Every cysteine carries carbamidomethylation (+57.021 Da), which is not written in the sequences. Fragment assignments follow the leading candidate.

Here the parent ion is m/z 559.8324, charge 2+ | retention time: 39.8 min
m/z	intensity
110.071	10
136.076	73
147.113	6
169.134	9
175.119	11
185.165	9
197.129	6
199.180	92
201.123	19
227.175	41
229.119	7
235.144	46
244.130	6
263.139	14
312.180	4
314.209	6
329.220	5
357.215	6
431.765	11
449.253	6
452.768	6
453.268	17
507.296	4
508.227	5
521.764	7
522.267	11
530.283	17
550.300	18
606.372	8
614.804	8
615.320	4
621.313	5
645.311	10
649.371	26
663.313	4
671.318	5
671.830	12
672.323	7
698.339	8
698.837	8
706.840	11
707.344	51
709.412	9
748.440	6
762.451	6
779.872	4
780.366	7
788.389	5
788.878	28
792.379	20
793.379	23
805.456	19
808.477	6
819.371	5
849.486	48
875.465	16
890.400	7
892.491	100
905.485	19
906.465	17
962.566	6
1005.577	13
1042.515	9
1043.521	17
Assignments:
mz,ion
147.113,y1 +K
449.253,y3 +K[+43.0058]M
550.300,y4 +T
649.371,y5 +V
748.440,y6 +V
805.456,y7 +G
892.491,y8 +S
1005.577,y9 +L
227.175,b2 +IL
314.209,b3 +S
875.465,y8-NH3
199.180,a2
244.130,internal SGV
357.215,internal LSGV
Assignment: ILSGVVTK[+43.0058]MK 80%; alternatively ILSGVVTKMK[+43.0058] 10%
Protein: Small ribosomal subunit protein uS17 (RPS11, P62280)

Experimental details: Taxonomy: Homo sapiens. Peptides were produced with trypsin as the protease. Mass spectrometer: Orbitrap Exploris 480. Fragmentation method: HCD.